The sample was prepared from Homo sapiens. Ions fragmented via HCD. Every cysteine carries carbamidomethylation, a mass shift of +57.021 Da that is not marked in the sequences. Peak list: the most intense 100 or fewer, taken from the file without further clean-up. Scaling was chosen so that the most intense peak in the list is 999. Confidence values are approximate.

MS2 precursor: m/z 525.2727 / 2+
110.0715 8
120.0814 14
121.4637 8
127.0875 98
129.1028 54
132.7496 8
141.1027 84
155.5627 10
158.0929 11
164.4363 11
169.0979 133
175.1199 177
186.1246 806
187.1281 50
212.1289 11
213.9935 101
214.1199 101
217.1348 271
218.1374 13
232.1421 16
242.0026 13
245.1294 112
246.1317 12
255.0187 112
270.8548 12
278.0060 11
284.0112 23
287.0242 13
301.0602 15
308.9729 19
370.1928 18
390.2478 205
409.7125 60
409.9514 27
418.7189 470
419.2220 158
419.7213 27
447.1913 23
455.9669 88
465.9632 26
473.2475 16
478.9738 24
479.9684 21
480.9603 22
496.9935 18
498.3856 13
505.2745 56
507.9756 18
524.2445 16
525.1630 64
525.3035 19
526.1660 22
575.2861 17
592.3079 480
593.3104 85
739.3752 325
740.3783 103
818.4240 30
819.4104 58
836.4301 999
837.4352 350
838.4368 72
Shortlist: {"NVPFSDSKR": "99%"}
Chemical formula: C45H72N14O15
Intensity explained: 82%
Bonds covered: 6 of 8
Measured neutral mass: 1048.531 Da
Annotation: 175.1199 y1 | 390.2478 y3 | 505.2745 y4 | 592.3079 y5 | 739.3752 y6 | 370.1928 y6^2 | 836.4301 y7 | 418.7189 y7^2 | 214.1199 b2 | 158.0929 y1-17 | 575.2861 y5-17 | 818.4240 y7-18 | 819.4104 y7-17 | 409.7125 y7-18^2 | 186.1246 a2 | 217.1348 int PF-28 | 245.1294 int PF | 447.1913 int PFSD | 120.0814 immonium F | 187.1281 a2 isotope | 218.1374 int PF-28 isotope | 246.1317 int PF isotope | 419.2220 y7^2 isotope | 419.7213 y7^2 2nd isotope | 593.3104 y5 isotope | 740.3783 y6 isotope | 837.4352 y7 isotope | 838.4368 y7 2nd isotope